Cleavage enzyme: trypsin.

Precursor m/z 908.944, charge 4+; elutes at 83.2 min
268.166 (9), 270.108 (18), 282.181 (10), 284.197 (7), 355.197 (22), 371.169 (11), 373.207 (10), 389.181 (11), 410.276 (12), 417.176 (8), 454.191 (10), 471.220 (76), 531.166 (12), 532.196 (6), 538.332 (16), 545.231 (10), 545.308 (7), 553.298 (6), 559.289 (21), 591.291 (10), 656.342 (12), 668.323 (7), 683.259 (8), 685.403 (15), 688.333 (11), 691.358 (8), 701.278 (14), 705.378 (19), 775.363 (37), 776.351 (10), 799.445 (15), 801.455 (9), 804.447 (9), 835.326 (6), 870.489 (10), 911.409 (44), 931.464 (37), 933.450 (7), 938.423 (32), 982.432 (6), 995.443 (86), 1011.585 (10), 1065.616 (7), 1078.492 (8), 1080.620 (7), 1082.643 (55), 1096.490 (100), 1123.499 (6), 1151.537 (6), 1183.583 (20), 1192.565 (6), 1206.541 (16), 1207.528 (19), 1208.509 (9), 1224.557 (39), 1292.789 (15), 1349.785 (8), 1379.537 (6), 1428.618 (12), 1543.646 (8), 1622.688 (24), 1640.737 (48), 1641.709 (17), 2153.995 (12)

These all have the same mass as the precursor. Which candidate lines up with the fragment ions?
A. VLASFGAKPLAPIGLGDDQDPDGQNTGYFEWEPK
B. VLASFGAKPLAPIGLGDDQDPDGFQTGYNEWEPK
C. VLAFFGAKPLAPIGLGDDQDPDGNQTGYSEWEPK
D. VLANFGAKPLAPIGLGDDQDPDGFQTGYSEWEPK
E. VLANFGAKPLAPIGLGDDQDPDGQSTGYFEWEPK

D
Per candidate, the matched b and y ions number 5 for A, 6 for B, 9 for C, 18 for D and 13 for E.

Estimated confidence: confident
Matched peaks: 1096.490 y9, 995.443 y8, 1082.643 b11, 1640.737 y14, 1224.557 y10, 775.363 y6, 938.423 y7, 1622.688 y14-H2O, 355.197 y3-H2O, 559.289 y4, 1207.528 y10-NH3, 270.108 internal-PDG, 1206.541 y10-H2O, 1292.789 b13, 1428.618 y12, 410.276 internal-AKPL, 656.342 b7-NH3, 688.333 y5, 545.231 internal-PDGFQ, 1011.585 b10, 282.181 internal-PLA, 373.207 y3, 268.166 internal-PIG, 801.455 b8, 1349.785 b14, 1078.492 y9-H2O, 1543.646 y13, 417.176 internal-PDGF, 1065.616 b11-NH3, 284.197 b3, 545.308 b5, 553.298 internal-PIGLGD